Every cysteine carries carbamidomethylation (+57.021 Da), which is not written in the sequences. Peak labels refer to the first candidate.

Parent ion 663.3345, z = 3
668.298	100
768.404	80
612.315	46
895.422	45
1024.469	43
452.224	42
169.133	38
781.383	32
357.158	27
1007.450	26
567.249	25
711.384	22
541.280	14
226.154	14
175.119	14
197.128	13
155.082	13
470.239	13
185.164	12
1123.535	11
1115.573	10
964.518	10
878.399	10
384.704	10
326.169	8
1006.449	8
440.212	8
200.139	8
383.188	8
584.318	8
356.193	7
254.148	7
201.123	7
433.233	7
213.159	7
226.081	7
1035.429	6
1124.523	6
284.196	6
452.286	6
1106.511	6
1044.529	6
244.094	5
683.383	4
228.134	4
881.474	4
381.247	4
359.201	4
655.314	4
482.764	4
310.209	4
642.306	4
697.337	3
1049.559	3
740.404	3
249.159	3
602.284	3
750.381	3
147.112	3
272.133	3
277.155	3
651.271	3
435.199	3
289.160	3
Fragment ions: 668.298 (y5), 768.404 (b8), 612.315 (b6), 895.422 (y7), 1024.469 (y8), 452.224 (y3), 169.133 (int(PV-CO)), 781.383 (y6), 357.158 (b3), 1007.450 (y8-NH3), 567.249 (y4), 711.384 (b7), 541.280 (b5), 175.119 (y1), 197.128 (int(PV)), 155.082 (int(GP)), 470.239 (b4), 185.164 (int(VI-CO)), 1123.535 (y9), 964.518 (b10), 878.399 (y7-NH3), 326.169 (int(PVE)), 1006.449 (y8-H2O), 440.212 (int(PVEN)), 200.139 (int(NL-CO)), 383.188 (int(GPVE)), 584.318 (a6), 254.148 (int(VGP)), 213.159 (int(VI)), 226.081 (int(EN-H2O)), 284.196 (int(VIA)), 452.286 (int(PVIAA)), 1106.511 (y9-NH3), 244.094 (int(EN)), 228.134 (int(NL)), 381.247 (int(PVIA)), 310.209 (int(PVI)), 602.284 (y10-NH3 2+), 272.133 (y2-NH3), 651.271 (y5-NH3), 435.199 (y3-NH3), 289.160 (y2)
Candidate: CPVIAAVGPVENLTDYNR
Confidence: 98%
Formula: C86H138N24O28S | Calculated mass: 1986.9833 Da | Explained intensity: 86% | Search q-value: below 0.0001 | Source protein: Mitochondrial-processing peptidase subunit beta (100115333, A0A7M6UG10) | Observed mass: 1986.982 Da | Residues whose order the peaks leave open: C1-V3

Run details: This one is from Nasonia vitripennis. Digestion was done with trypsin. Acquired on Q Exactive HF.